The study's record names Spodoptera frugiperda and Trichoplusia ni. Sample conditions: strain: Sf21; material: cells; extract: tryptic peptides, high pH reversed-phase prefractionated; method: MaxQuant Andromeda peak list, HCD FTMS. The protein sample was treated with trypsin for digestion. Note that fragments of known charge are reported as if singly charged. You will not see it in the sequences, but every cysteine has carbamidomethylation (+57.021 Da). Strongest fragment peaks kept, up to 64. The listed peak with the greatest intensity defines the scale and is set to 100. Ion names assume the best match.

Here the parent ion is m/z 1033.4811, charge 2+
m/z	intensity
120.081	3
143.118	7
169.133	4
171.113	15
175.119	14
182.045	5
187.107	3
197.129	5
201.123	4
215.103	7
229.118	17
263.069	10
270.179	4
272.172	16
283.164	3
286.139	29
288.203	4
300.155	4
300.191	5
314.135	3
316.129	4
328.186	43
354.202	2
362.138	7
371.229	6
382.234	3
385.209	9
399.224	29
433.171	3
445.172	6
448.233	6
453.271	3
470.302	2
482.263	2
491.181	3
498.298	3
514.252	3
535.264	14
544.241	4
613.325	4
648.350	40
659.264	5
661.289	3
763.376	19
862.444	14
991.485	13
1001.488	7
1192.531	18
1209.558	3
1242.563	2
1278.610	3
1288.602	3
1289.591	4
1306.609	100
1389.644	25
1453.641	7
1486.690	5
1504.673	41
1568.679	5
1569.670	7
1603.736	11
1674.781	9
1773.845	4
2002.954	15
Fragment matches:
ion	m/z
y1 +R	175.119
y2 +L	288.203
y3 +C	448.233
y4 +S	535.264
y5 +L	648.350
y6 +D	763.376
y7 +V	862.444
y8 +E	991.485
y9 +W(+31.99)	1209.558
y10 +P	1306.609
y11 +M(+15.99)	1453.641
y12 +D	1568.679
b2 +LD	229.118
b3 +V	328.186
b4 +A	399.224
b6 +VD	613.325
y9-NH3	1192.531
y10-H2O	1288.602
y10-NH3	1289.591
y11-CH4SO	1389.644
y12-CH4SO	1504.673
y13-CH4SO	1603.736
y14-CH4SO	1674.781
y15-CH4SO	1773.845
a2	201.123
a3	300.191
a4	371.229
precursor-CH4SO^2	1001.488
int VA-CO	143.118
int VA	171.113
int DV-CO	187.107
int DV	215.103
int DM(+15.99)	263.069
int VAV	270.179
int DVA	286.139
int PW(+31.99)	316.129
int VDM(+15.99)	362.138
int DVAV	385.209
int PW(+31.99)E	445.172
int PW(+31.99)EV	544.241
int PW(+31.99)EVD	659.264
y12 13C	1569.670
Top candidate: LDVAVDM(+15.99)PW(+31.99)EVDLSCLR (90%)
Chemical formula: C88H140N22O31S2
Theoretical neutral mass: 2064.9496 Da
Mass error: -1.0 ppm
Matched intensity: 86%
Cleavages seen: 15 of 16
Precursor neutral mass: 2064.948 Da
Residues the ladder does not order: L1-D2